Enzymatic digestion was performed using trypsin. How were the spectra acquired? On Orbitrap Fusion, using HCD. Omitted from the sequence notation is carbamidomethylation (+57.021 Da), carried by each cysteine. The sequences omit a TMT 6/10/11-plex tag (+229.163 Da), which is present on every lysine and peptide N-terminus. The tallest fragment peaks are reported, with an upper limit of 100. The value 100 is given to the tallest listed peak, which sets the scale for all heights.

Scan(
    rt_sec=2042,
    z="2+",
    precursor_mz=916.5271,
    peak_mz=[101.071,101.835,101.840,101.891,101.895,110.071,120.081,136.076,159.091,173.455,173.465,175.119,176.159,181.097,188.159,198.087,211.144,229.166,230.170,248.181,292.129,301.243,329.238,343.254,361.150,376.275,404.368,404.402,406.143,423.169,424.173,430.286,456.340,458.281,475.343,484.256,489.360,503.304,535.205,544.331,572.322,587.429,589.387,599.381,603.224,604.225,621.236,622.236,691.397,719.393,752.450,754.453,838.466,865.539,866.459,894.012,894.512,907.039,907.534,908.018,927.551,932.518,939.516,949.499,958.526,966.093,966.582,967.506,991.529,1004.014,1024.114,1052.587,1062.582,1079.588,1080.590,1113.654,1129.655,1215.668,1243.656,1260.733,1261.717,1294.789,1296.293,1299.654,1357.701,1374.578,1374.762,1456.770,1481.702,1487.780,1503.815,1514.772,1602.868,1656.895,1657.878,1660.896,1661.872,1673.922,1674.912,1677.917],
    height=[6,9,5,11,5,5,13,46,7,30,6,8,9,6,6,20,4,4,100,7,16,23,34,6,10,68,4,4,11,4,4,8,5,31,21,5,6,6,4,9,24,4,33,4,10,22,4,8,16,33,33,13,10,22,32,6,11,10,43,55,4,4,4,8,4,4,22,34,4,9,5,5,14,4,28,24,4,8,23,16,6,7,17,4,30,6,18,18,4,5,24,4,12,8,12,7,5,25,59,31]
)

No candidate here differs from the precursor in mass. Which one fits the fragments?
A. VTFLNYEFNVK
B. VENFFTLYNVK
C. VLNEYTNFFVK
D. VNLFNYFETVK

B = VENFFTLYNVK.

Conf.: secure
Peaks accounted for: 376.275 y(1) | 475.343 y(2) | 589.387 y(3) | 752.450 y(4) | 865.539 y(5) | 966.582 y(6) | 1113.654 y(7) | 1374.762 y(9) | 1503.815 y(10) | 329.238 b(1) | 458.281 b(2) | 572.322 b(3) | 719.393 b(4) | 866.459 b(5) | 967.506 b(6) | 1080.590 b(7) | 1243.656 b(8) | 1357.701 b(9) | 1456.770 b(10) | 949.499 b(6)-H2O | 1062.582 b(7)-H2O | 301.243 a(1) | 430.286 a(2) | 544.331 a(3) | 691.397 a(4) | 838.466 a(5) | 939.516 a(6) | 1215.668 a(8) | 908.018 parent-NH3^2 | 120.081 immonium F | 136.076 immonium Y | 230.170 whole tag